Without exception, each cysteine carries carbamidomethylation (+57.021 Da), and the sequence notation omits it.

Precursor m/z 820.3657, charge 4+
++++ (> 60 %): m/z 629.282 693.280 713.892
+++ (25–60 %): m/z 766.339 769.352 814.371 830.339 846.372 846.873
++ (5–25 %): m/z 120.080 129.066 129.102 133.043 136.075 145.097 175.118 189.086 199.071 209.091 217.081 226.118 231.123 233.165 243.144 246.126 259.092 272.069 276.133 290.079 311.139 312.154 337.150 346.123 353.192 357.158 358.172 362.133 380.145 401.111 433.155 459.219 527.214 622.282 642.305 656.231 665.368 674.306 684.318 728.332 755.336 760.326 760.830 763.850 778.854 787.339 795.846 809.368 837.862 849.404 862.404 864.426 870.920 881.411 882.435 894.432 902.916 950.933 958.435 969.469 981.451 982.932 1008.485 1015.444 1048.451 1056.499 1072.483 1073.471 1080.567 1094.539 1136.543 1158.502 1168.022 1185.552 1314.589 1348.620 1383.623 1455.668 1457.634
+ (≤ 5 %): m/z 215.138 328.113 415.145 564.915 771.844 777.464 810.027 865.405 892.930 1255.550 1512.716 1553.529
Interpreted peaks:
F immonium 120.08
C(cam) immonium 133.04
Y immonium 136.08
y1 175.12
b2-NH3 226.12
b2 243.14
int. SEE-H2O 328.11
int. SEE 346.12
b3 358.17
int. DTY-H2O 362.13
int. DTY 380.15
int. SSEE 433.16
b4 459.22
int. DTYF 527.21
b5 622.28
y5-CH4SO 629.28
y10-CH4SO^2+ 642.31
y10^2+ 674.31
y5 693.28
y12-CH4SO^2+ 728.33
y12^2+ 760.33
y12^2+ M+1 760.83
y13-CH4SO^2+ 763.85
y6-CH4SO 766.34
b6 769.35
y13-NH3^2+ 787.34
y13^2+ 795.85
y14-CH4SO^2+ 814.37
y6 830.34
y14-NH3^2+ 837.86
y14^2+ 846.37
y14^2+ M+1 846.87
b7-H2O 864.43
b7-NH3 865.41
y15-CH4SO^2+ 870.92
b7 882.44
y7-CH4SO 894.43
y15^2+ 902.92
y16-CH4SO^2+ 950.93
y7 958.44
b8 969.47
y16^2+ 982.93
y8-CH4SO 1008.49
b9 1056.50
y8 1072.48
y9-CH4SO 1136.54
b10 1185.55
y21^2+ 1255.55
b11 1314.59
Possible peptides:
1. NKDTYFLSSEECITAGDFQNKHPNM(ox)CR (0.99)
Mods: oxidation on M25
Mass error: +3.4 ppm
Explained intensity: 64%
Bonds covered: 20 of 26
Organism: Homo sapiens
Order taken from the database: N1-K2, G16-D17, F18-Q19, P23-C26

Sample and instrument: Sampled organism(s): Homo sapiens. The sample: clinical group: histologically normal; time: fetal; material: ovary; extract: basic reversed-phase peptide fractionation; method: basic reversed-phase fractionation, LTQ Orbitrap Elite; fraction: 08. The proteins were cleaved with trypsin. Dissociation method: HCD.